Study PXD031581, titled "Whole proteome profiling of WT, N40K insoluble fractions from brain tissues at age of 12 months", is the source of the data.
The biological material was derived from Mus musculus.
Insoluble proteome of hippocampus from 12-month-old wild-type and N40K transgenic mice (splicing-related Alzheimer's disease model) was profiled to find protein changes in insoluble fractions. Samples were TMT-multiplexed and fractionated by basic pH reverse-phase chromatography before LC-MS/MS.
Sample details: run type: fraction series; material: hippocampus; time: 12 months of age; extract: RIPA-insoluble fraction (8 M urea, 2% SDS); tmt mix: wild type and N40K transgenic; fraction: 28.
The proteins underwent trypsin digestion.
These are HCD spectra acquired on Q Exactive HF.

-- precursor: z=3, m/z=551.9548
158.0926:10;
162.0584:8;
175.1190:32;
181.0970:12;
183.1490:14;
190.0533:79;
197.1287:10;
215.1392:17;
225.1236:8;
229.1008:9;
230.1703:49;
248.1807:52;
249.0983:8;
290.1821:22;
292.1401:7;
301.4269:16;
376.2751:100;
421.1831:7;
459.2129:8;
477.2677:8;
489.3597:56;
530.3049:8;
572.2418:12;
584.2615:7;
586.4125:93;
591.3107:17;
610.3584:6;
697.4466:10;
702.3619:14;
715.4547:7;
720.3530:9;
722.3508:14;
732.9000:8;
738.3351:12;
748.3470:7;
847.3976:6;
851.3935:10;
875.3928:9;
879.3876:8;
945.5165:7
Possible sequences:
1. (+42.01)-M(+15.99)MNGRPGHEPLK(+229.16) (confident)
Precursor mass error: +5.8 ppm
Bonds covered: 6 of 11
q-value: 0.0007
Source protein: NADH dehydrogenase [ubiquinone] 1 subunit C2 (Ndufc2, Q9CQ54)
Residues: 1-12
Observed mass: 1652.843 Da
Order not shown by the fragments: M2-N3, G4-H8
Identified fragments: {"a1": 162.06, "b1": 190.05, "intact tag": 230.17, "internal PGH": 292.14, "y1": 376.28, "internal PGHE": 421.18, "internal MNGR": 459.21, "y2": 489.36, "b5-CH4SO": 584.26, "y3": 586.41, "y9²⁺": 610.36, "y4-H2O": 697.45, "y4": 715.45, "y11²⁺": 732.90, "b7-CH4SO": 738.34, "b8-CH4SO": 875.39}